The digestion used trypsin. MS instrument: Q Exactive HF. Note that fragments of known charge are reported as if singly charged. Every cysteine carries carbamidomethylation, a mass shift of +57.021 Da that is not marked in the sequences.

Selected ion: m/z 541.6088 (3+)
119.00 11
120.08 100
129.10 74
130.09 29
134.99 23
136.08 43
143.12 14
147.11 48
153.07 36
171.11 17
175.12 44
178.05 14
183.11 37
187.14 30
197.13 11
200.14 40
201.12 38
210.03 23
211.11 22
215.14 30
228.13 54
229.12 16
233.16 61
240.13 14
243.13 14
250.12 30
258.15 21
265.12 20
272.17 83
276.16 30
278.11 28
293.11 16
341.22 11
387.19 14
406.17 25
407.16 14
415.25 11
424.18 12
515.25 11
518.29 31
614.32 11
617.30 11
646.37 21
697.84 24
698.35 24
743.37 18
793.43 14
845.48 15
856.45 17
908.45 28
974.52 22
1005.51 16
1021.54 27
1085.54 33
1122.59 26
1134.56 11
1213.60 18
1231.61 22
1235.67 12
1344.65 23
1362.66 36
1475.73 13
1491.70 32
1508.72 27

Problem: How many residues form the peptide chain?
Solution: The peptide is 13 residues long.

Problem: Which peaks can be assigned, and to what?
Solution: imm F (120.08) | y1-18 (129.10) | y1-17 (130.09) | y1 (147.11) | a2 (233.16) | y2-18 (258.15) | y2 (276.16) | EKE internal (387.19) | y4 (518.29) | y10(2+) (617.30) | y8 (1005.51) | y9 (1134.56) | y11-18 (1344.65) | y11 (1362.66) | y12 (1475.73)

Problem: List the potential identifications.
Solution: {"FIEVETEKEELEK": "95%"}
Apparently also in the isolation window: INYEQEAQKLEEK, charge 3, m/z 541.27; its peaks: b2 (228.13) | y5 (646.37) | y7 (845.48) | y8 (974.52) | y10 (1231.61) | y12 (1508.72)